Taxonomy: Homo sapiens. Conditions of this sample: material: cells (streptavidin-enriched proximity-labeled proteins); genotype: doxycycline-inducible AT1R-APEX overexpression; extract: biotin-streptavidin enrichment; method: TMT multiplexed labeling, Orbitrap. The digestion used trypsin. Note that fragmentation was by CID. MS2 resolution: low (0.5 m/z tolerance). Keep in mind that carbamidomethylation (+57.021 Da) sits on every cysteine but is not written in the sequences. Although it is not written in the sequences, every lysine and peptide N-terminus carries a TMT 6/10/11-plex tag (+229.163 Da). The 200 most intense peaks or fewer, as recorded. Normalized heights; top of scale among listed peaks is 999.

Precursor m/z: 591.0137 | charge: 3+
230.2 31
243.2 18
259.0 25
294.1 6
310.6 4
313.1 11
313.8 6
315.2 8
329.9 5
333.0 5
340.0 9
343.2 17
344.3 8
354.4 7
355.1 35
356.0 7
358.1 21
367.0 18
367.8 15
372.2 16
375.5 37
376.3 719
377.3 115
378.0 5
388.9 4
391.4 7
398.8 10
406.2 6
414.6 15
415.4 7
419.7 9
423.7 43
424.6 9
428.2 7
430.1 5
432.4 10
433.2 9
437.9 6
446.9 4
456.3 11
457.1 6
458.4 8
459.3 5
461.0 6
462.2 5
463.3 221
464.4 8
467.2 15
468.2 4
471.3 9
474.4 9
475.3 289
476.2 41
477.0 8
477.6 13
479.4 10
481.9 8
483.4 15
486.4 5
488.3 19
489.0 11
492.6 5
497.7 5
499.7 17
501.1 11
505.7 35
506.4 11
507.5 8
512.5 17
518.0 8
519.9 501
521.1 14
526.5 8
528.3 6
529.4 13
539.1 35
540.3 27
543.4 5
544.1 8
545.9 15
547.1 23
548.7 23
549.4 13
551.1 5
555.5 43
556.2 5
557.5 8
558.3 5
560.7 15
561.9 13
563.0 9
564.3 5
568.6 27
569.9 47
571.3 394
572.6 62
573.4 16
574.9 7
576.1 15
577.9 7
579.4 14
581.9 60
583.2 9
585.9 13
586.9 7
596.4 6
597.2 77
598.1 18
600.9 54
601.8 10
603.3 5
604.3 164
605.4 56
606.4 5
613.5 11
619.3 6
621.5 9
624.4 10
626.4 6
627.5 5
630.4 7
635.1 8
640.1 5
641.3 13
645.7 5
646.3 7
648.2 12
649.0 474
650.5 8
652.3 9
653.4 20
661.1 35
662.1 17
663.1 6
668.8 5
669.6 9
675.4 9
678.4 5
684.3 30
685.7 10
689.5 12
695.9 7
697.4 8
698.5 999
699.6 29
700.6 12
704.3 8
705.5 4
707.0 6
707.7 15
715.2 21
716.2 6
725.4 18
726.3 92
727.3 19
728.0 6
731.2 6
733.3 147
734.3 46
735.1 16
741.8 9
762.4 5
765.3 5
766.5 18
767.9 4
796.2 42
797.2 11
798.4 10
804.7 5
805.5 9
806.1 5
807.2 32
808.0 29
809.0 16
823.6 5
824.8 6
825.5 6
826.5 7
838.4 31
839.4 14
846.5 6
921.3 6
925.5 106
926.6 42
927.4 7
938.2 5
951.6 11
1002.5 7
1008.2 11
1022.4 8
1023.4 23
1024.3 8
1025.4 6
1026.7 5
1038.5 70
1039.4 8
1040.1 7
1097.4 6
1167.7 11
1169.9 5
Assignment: EVIPQEIEEVK (confidence 99%)
Matched intensity: 65%
Backbone bonds with an ion: 6 of 10
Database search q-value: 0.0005
Neutral mass: 1770.019 Da
Ions assigned: 376.3: y1+ | 377.3: y1+ isotope | 423.7: y5++ | 463.3: b6++ | 475.3: y2+ | 476.2: y2+ isotope | 519.9: b7++ | 571.3: b3+ | 600.9: y8++ | 604.3: y3+ | 605.4: y3+ isotope | 649.0: b9++ | 698.5: b10++ | 733.3: y4+ | 734.3: y4+ isotope | 925.5: b6+ | 926.6: b6+ isotope | 1038.5: b7+ | 1039.4: b7+ isotope